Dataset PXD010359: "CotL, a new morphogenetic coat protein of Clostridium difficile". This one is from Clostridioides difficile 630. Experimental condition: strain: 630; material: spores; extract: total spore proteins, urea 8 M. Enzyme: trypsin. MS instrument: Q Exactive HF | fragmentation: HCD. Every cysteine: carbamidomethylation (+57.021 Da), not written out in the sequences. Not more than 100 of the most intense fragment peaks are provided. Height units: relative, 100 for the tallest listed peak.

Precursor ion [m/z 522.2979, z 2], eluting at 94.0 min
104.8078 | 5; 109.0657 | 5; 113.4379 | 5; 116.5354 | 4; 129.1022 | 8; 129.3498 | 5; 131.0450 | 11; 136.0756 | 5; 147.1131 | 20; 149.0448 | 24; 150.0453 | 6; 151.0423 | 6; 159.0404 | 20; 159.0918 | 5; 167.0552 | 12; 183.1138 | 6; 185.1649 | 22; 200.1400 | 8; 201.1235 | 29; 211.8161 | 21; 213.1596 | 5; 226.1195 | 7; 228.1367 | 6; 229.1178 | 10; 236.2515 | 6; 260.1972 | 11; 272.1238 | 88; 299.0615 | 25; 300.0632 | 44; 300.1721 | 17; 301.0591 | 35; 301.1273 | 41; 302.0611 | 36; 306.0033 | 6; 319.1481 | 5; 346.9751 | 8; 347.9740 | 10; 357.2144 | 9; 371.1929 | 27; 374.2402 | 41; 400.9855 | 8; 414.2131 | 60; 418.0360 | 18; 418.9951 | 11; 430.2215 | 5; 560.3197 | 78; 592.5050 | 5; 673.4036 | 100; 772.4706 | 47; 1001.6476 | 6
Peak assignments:
147.1131  y1 +K
260.1972  y2 +I
374.2402  y3 +N
560.3197  y4 +W
673.4036  y5 +I
772.4706  y6 +V
159.0404  b1 +(carb)-D
272.1238  b2 +L
371.1929  b3 +V
129.1022  y1-H2O
357.2144  y3-NH3
131.0450  a1
185.1649  int. LV-CO
200.1400  int. NI-CO
213.1596  int. LV
228.1367  int. NI
300.1721  int. IW
301.1273  int. WN
414.2131  int. IWN
159.0918  W immonium
Peptide candidates:
* (carb)-DLVIWNIK, probability 85%
Mods: carbamylation on the N-terminus; Calculated monoisotopic mass: 1042.5811 Da; Mass error: +0.1 ppm; Cleavages seen: 7 of 7; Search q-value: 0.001; From protein: ATPase (CD630_22490, Q185C3); Protein's organism: Clostridioides difficile; Measured neutral mass: 1042.581 Da